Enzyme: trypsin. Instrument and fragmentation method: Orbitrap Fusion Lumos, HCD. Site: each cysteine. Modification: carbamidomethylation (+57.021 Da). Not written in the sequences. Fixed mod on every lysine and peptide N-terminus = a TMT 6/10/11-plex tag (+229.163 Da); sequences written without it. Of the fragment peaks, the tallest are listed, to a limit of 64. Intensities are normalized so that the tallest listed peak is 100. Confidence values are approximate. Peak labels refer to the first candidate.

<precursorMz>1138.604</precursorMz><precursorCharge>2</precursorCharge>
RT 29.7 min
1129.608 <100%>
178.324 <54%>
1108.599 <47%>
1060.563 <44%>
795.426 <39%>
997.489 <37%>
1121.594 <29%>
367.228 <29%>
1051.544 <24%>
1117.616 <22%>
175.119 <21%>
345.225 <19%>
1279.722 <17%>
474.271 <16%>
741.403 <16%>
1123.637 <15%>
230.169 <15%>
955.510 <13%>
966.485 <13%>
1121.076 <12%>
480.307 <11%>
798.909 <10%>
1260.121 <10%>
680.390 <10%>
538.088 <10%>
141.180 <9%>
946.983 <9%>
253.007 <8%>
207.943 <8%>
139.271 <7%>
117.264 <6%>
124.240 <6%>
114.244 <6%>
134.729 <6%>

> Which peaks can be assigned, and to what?
y1 175.119
y3 345.225
y4 474.271
y7 1123.637
y8 1279.722
y10^2+ 741.403
y11^2+ 798.909
y14^2+ 955.510
b1 367.228
b2 480.307
b4 680.390
b5 795.426
b7 997.489
b12^2+ 966.485
b14^2+ 1051.544
y14-17^2+ 946.983
precursor-18^2+ 1129.608
tag ion 230.169

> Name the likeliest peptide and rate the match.
HIAEDSDRKYEEVAR
Confidence in the match: confident

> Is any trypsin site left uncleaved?
Yes; the enzyme missed 2, after R8 and K9.

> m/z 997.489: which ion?
m/z 997.489 is identified as b7, representing the first 7 residues (HIAEDSD), charge 1+.